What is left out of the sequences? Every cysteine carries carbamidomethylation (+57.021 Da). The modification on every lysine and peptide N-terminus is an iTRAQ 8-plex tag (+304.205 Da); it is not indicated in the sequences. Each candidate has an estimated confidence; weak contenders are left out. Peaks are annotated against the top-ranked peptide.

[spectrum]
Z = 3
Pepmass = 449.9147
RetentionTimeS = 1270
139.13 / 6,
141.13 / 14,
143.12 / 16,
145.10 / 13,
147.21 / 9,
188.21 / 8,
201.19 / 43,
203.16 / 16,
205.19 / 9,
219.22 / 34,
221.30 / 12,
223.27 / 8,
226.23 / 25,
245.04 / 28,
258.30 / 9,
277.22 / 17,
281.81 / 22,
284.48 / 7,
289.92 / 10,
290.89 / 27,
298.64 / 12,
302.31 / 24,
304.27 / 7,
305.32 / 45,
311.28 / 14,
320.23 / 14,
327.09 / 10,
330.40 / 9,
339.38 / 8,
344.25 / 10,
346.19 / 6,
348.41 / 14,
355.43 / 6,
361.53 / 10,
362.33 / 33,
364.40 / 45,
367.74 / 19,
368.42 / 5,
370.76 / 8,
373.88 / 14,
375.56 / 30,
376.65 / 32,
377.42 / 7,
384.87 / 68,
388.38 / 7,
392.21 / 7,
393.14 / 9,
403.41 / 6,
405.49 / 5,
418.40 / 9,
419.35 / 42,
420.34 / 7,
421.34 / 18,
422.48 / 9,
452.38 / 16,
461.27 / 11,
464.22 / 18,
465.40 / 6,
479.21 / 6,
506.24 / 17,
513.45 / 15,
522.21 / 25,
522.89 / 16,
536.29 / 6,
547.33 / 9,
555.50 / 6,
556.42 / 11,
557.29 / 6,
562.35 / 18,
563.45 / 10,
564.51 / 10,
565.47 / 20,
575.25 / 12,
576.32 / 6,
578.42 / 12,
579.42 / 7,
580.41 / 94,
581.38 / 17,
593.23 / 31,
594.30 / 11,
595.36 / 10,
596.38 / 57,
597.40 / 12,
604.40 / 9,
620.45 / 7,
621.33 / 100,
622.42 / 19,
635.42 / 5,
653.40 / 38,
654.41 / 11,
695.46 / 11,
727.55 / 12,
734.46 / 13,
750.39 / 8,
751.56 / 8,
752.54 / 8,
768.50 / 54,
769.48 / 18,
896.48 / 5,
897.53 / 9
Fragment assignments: 580.41 is y(2) +EK, 290.89 is y(2)^2, 695.46 is y(3) +D, 348.41 is y(3)^2, 752.54 is y(4) +G, 376.65 is y(4)^2, 362.33 is b(1) +G, 596.38 is b(3) +SF, 653.40 is b(4) +G, 768.50 is b(5) +D, 384.87 is b(5)^2, 897.53 is b(6) +E, 562.35 is y(2)-18, 635.42 is b(4)-18, 750.39 is b(5)-18, 421.34 is a(2), 581.38 is y(2)+i, 597.40 is b(3)+i, 654.41 is b(4)+i, 769.48 is b(5)+i
Match: GSFGDEK 0.95
Modifications: only the fixed ones
Chemical formula: C45[13C]14H94N14[15N]2O19
Calculated mass: 1346.7292 Da
Explained intensity: 32%
Observed mass: 1346.722 Da

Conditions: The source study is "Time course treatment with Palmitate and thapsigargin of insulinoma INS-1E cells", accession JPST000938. The sample comes from Rattus rattus. Sample conditions: material: INS-1E insulinoma cells; strain: INS-1E. Digestion: trypsin. Instrument: LTQ Orbitrap Velos, CID. Fragment masses are of low resolution, good to about 0.5 m/z.